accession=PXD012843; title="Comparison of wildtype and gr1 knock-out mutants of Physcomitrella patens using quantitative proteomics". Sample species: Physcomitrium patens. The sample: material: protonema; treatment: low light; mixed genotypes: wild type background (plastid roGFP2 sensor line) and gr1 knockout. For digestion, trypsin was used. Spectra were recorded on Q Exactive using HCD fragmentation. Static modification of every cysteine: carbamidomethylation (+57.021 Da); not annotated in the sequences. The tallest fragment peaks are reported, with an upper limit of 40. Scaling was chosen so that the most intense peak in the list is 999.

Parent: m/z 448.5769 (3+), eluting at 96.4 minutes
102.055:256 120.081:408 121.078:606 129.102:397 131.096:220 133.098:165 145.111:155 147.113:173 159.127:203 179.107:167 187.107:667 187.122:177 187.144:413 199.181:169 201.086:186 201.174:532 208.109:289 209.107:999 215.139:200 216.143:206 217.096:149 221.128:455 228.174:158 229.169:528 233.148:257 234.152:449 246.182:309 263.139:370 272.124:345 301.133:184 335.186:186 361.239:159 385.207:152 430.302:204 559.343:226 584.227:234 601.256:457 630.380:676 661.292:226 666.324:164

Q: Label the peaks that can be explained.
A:
630.380 → y6
601.256 → b5
129.102 → y1-H2O
246.182 → y2
102.055 → Imm-E
584.227 → b5-NH3
559.343 → y5
430.302 → y4
301.133 → b5²⁺
147.113 → y1

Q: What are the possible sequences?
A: DNKNEIAEALVK
Assignment confidence: 99%

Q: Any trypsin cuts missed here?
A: Number missed: 1, directly after K3.

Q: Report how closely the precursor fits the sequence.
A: Using the theoretical m/z of 448.5770, one obtains an error of -0.3 ppm.